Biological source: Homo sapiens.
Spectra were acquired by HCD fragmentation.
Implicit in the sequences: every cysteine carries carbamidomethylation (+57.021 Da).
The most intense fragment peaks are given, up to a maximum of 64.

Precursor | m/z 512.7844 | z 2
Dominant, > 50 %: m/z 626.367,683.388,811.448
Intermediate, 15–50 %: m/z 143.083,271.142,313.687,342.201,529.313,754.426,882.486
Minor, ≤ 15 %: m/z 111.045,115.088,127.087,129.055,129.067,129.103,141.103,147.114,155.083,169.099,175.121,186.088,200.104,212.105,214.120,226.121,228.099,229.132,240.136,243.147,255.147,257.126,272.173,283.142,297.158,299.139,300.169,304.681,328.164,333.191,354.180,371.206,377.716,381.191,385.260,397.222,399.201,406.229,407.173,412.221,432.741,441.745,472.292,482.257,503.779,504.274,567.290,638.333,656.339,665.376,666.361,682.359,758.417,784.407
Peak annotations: y1 at 175.121; y2 at 272.173; y3 at 385.260; y4 at 472.292; y5 at 529.313; y6 at 626.367; y6 2+ at 313.687; y7 at 683.388; y7 2+ at 342.201; y8 at 754.426; y8 2+ at 377.716; y9 at 811.448; y9 2+ at 406.229; y10 at 882.486; y10 2+ at 441.745; b2 at 143.083; b3 at 214.120; b4 at 271.142; b6 at 399.201; y2-NH3 at 255.147; y6-H2O 2+ at 304.681; y7-H2O at 665.376; y7-NH3 at 666.361; y7-H2O 2+ at 333.191; y9-H2O 2+ at 397.222; y10-H2O 2+ at 432.741; b6-H2O at 381.191; a2 at 115.088; a4 at 243.147; a6 at 371.206; p-H2O 2+ at 503.779; p-NH3 2+ at 504.274; int. GP-CO at 127.087; int. AG at 129.067; int. GP at 155.083; int. GAG at 186.088; int. AAG at 200.104; int. GPG at 212.105; int. AGP at 226.121; int. AGAG at 257.126; int. GAGP at 283.142; int. GPGS at 299.139
Putative peptide: AAAGAGPGSLPR
P(correct): 0.99
Mods: none | Formula: C43H73N15O14 | Theoretical neutral mass: 1023.5461 Da | Precursor mass error: +7.9 ppm | Bonds covered: 10 of 11 | Species: Homo sapiens | Observed mass: 1023.554 Da | Residues whose order the peaks leave open: none